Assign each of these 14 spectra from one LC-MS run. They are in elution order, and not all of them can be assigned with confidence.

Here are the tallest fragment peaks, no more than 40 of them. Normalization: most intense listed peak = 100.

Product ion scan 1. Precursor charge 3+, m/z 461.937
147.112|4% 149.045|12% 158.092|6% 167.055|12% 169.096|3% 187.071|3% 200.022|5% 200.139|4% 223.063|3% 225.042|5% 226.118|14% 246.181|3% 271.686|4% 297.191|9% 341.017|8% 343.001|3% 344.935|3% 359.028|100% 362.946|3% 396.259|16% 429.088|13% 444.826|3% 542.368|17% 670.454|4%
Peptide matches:
1. NAKGEVDKPAKVK - highly likely
Neutral mass: 1382.789 Da
Assignments:
147.112,y1
246.181,y2
542.368,y5
271.686,y5^2
670.454,y6
158.092,a2

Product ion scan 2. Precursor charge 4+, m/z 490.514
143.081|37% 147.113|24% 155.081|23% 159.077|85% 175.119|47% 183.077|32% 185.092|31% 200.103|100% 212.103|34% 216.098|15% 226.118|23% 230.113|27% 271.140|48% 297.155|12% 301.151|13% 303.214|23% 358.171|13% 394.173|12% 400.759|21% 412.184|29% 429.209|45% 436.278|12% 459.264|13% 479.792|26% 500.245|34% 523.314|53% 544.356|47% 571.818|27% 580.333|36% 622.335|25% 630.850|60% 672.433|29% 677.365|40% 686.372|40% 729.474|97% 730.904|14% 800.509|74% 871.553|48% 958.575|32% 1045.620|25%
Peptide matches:
1. SAAQAAAQTNSSAAGKQLRK - almost certain
Neutral mass: 1958.027 Da
Assignments:
147.113,y1
303.214,y2
544.356,y4
729.474,y6
800.509,y7
400.759,y7^2
871.553,y8
436.278,y8^2
958.575,y9
479.792,y9^2
1045.620,y10
523.314,y10^2
580.333,y11^2
630.850,y12^2
159.077,b2
230.113,b3
358.171,b4
429.209,b5
500.245,b6
571.818,y11-NH3^2
622.335,y12-NH3^2
686.372,y13-NH3^2
212.103,b3-H2O
412.184,b5-NH3
143.081,internal-AA
200.103,internal-AQ
216.098,internal-TN
271.140,internal-AAQ
301.151,internal-AQT

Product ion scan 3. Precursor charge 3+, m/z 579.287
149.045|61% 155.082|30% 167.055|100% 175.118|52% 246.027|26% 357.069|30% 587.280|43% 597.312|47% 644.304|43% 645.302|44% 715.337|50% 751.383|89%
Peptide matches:
1. RGPGATGPGAQAAGPGEER - highly likely
Neutral mass: 1734.839 Da
Assignments:
175.118,y1
587.280,y5
644.304,y6
715.337,y7
597.312,b7
751.383,b9
155.082,internal-GP

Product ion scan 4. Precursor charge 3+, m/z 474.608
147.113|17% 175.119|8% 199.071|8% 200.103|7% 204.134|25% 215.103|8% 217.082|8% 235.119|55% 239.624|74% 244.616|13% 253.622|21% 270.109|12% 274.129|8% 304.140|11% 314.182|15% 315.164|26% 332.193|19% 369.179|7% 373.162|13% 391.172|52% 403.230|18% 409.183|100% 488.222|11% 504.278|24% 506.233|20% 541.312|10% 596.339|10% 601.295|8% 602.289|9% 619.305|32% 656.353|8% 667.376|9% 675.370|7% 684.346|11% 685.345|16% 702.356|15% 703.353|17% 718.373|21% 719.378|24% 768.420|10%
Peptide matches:
1. IGNKQITASSFKK - highly likely
Neutral mass: 1420.802 Da
Assignments:
147.113,y1
596.339,y5
667.376,y6
768.420,y7
541.312,b5

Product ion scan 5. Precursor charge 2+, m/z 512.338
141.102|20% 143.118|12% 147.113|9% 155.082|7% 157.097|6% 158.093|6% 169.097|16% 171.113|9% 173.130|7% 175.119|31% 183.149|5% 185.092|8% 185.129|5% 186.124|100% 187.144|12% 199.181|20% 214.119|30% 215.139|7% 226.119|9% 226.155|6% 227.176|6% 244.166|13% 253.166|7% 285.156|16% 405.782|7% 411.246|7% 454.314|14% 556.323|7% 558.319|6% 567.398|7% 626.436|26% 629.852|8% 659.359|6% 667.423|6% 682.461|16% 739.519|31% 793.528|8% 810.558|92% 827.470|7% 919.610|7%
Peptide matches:
1. NVAILRLPK - almost certain
Neutral mass: 1022.661 Da
Assignments:
147.113,y1
244.166,y2
626.436,y5
739.519,y6
810.558,y7
405.782,y7^2
214.119,b2
285.156,b3
667.423,b6
226.155,y2-H2O
793.528,y7-NH3
186.124,a2
143.118,internal-VA-CO
171.113,internal-VA
185.129,internal-AI
199.181,internal-IL-CO
227.176,internal-IL
454.314,internal-AILR

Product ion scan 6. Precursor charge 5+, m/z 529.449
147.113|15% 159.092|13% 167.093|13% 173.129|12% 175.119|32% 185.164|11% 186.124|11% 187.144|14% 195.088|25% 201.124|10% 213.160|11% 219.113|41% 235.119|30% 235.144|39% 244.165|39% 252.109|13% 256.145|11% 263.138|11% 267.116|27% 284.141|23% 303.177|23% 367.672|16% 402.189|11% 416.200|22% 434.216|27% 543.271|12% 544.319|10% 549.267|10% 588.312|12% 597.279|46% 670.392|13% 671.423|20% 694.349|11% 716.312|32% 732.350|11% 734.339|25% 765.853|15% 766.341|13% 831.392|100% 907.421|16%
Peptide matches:
1. VYMGHGGKPWVSDFNHPHYMAGR - highly likely
Neutral mass: 2642.209 Da
Assignments:
175.119,y1
303.177,y3
434.216,y4
597.279,y5
734.339,y6
367.672,y6^2
831.392,y7
416.200,y7^2
716.312,y12^2
765.853,y13^2
907.421,y15^2
263.138,b2
235.144,a2
167.093,internal-GH-CO
186.124,internal-GK
195.088,internal-GH
235.119,internal-HP
252.109,internal-NH
256.145,internal-PW-CO
284.141,internal-PW
159.092,Imm-W

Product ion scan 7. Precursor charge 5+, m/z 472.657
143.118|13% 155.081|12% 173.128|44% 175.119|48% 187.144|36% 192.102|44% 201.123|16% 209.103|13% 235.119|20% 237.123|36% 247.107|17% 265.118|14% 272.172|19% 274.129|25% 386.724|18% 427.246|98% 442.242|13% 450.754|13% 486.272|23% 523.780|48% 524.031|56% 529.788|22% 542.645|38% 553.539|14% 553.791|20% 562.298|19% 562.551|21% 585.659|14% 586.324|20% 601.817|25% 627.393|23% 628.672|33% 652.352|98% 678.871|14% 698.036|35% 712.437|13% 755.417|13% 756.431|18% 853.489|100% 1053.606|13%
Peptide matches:
1. LGPHAEELRAQVSAQAEQLRR - almost certain
Neutral mass: 2358.249 Da
Assignments:
175.119,y1
386.724,y6^2
450.754,y7^2
486.272,y8^2
529.788,y9^2
678.871,y12^2
542.645,y14^3
585.659,y15^3
628.672,y16^3
652.352,y17^3
698.036,y18^3
601.817,b11^2
755.417,y6-NH3
442.242,y7-NH3^2
143.118,a2
Probable second peptide in the scan: YTVSIPENLKPR (3+, m/z 472.93): b2 265.118, y2 272.172, y5 627.393, y6 756.431, y7 853.489, y9 1053.606

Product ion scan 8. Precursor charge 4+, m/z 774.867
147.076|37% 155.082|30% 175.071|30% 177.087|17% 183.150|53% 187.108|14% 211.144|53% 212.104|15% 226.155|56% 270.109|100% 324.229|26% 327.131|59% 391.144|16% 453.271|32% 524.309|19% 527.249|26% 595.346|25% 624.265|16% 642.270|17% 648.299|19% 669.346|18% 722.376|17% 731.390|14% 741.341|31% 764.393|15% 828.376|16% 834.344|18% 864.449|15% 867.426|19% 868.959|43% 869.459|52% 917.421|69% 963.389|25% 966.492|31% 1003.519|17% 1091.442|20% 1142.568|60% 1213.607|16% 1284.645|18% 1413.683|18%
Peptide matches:
1. SSDTKEGEEAGPGDPLLEAAPKPGDEKDVSA - highly likely
Neutral mass: 3095.439 Da
Assignments:
177.087,y2
917.421,y9
1142.568,y11
1213.607,y12
1284.645,y13
1413.683,y14
868.959,y17^2
669.346,y20^3
175.071,b2
391.144,b4
834.344,b8
963.389,b9
1091.442,b11
147.076,a2
212.104,internal-GPG
270.109,internal-PGD
324.229,internal-PLL
327.131,internal-GPGD
453.271,internal-PLLE
524.309,internal-PLLEA
527.249,internal-PGDEK
595.346,internal-PLLEAA
642.270,internal-PGDEKD
869.459,y17^2 iso1

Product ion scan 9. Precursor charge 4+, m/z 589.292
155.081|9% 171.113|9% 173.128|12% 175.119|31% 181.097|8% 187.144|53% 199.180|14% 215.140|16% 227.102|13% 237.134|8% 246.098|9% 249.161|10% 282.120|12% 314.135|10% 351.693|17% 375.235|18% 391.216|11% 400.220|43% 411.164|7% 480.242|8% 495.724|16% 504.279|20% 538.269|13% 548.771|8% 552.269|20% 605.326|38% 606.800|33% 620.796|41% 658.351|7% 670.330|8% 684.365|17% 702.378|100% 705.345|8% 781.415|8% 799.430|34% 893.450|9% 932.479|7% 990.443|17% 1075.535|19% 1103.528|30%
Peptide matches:
1. GSHEFFREIHVSEPPTETVR - almost certain
Neutral mass: 2353.139 Da
Assignments:
175.119,y1
375.235,y3
504.279,y4
605.326,y5
702.378,y6
351.693,y6^2
799.430,y7
400.220,y7^2
282.120,b3
411.164,b4
990.443,b8
495.724,b8^2
1103.528,b9
552.269,b9^2
620.796,b10^2
670.330,b11^2
684.365,y6-H2O
781.415,y7-H2O
391.216,y7-H2O^2
1075.535,a9
227.102,internal-EP
237.134,internal-HV
314.135,internal-SEP

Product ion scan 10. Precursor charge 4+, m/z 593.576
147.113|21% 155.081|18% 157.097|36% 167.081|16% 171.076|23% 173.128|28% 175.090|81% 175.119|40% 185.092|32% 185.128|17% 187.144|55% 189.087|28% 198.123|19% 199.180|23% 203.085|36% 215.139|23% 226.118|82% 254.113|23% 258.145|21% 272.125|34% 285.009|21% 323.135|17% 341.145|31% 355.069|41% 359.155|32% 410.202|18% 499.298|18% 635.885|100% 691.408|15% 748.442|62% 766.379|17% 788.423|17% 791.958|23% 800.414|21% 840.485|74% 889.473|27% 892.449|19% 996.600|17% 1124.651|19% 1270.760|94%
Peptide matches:
1. AMSTTSIPSPQPGKLRSPFLQK - highly likely
Neutral mass: 2370.275 Da
Assignments:
147.113,y1
1270.760,y11
635.885,y11^2
748.442,y13^2
499.298,y13^3
791.958,y14^2
840.485,y15^2
203.085,b2
258.145,y2-NH3
691.408,y12-NH3^2
175.090,a2
155.081,internal-PG
157.097,internal-PS-CO
167.081,internal-PS-H2O
171.076,internal-ST-H2O
185.092,internal-PS
189.087,internal-ST
198.123,internal-PQ-CO
226.118,internal-PQ
410.202,internal-PSPQ

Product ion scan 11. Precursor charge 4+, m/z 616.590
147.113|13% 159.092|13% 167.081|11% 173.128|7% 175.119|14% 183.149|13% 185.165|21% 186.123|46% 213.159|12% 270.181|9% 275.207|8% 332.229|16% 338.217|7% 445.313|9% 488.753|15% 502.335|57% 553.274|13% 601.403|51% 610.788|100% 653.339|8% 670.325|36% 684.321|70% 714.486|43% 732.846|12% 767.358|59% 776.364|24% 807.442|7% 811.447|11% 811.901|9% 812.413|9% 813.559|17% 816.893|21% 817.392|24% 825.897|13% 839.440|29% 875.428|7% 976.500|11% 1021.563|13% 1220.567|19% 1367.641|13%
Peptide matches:
1. TRTFYGLHEDFPSVVLVGLGKK - almost certain
Neutral mass: 2462.331 Da
Assignments:
147.113,y1
275.207,y2
332.229,y3
445.313,y4
502.335,y5
601.403,y6
714.486,y7
813.559,y8
839.440,b7
976.500,b8
488.753,b8^2
553.274,b9^2
1220.567,b10
610.788,b10^2
1367.641,b11
684.321,b11^2
732.846,b12^2
776.364,b13^2
825.897,b14^2
875.428,b15^2
767.358,b13-H2O^2
816.893,b14-H2O^2
817.392,b14-NH3^2
811.447,a7
185.165,internal-VL-CO
186.123,internal-GK
213.159,internal-VL
270.181,internal-LVG

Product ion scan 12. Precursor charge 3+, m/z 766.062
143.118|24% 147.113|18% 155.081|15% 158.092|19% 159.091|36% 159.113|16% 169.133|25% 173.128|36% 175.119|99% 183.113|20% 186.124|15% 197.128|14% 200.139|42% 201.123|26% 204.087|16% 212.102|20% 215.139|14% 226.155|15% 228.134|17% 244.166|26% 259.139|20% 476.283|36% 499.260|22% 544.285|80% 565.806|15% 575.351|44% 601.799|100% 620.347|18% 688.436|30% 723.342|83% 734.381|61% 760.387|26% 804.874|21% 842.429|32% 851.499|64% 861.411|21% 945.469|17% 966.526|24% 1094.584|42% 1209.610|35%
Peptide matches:
1. NLRDRFGIDDQDYLVSLTR - almost certain
Neutral mass: 2295.164 Da
Assignments:
175.119,y1
476.283,y4
575.351,y5
688.436,y6
851.499,y7
966.526,y8
1094.584,y9
1209.610,y10
228.134,b2
499.260,b4
544.285,b9^2
601.799,b10^2
723.342,b12^2
804.874,b13^2
861.411,b14^2
158.092,y1-NH3
259.139,y2-NH3
186.124,y3-H2O^2
842.429,b7-NH3
945.469,b16-H2O^2
200.139,a2
760.387,precursor-NH3^3
173.128,internal-SL-CO
183.113,internal-SL-H2O
197.128,internal-LT-H2O
201.123,internal-SL
215.139,internal-LT

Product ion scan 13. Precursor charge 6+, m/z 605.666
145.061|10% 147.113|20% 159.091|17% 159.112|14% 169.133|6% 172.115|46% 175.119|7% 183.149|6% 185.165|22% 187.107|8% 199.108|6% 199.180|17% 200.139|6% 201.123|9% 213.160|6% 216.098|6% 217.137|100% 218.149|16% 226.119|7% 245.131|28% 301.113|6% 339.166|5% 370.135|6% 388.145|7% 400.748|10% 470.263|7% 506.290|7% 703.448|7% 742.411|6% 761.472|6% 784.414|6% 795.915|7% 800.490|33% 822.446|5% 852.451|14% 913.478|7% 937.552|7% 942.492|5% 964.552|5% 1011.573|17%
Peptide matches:
1. MLVSGAGDIKLTKDGNVLLHEMQIQHPTASLIAK - about even
Neutral mass: 3627.952 Da
Assignments:
147.113,y1
218.149,y2
703.448,y7
800.490,y8
400.748,y8^2
937.552,y9
852.451,y15^2
245.131,b2
200.139,y2-H2O
201.123,y2-NH3
217.137,a2
145.061,internal-SG
159.112,internal-VS-CO
185.165,internal-LV-CO
187.107,internal-VS
199.108,internal-PT
213.160,internal-LV
216.098,internal-SGA
301.113,internal-GAGD
470.263,internal-PTASL

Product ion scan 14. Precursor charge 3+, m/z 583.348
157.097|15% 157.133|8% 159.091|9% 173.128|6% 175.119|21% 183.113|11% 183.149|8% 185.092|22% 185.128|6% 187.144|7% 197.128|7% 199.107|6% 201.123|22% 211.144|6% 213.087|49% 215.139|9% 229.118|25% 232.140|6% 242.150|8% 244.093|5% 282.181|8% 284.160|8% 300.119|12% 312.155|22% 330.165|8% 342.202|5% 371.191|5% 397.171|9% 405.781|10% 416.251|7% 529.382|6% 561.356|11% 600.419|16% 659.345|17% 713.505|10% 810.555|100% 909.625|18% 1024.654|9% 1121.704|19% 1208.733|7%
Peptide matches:
1. LDLTPSPDVPLAILKR - almost certain
Neutral mass: 1747.022 Da
Assignments:
175.119,y1
529.382,y4
600.419,y5
713.505,y6
810.555,y7
405.781,y7^2
909.625,y8
1024.654,y9
1121.704,y10
561.356,y10^2
1208.733,y11
229.118,b2
342.202,b3
201.123,a2
157.097,internal-PS-CO
157.133,internal-LA-CO
183.149,internal-PL-CO
185.092,internal-PS
185.128,internal-LA
187.144,internal-LT-CO
197.128,internal-VP
199.107,internal-TP
211.144,internal-PL
213.087,internal-PD
215.139,internal-LT
282.181,internal-PLA
300.119,internal-SPD
312.155,internal-PDV
330.165,internal-DLT
397.171,internal-PSPD

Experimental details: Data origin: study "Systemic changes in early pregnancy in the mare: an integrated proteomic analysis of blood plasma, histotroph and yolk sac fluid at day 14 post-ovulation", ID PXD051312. In terms of species, the sample is from Equus caballus. Proteolysis: trypsin. MS2 fragmentation method: HCD.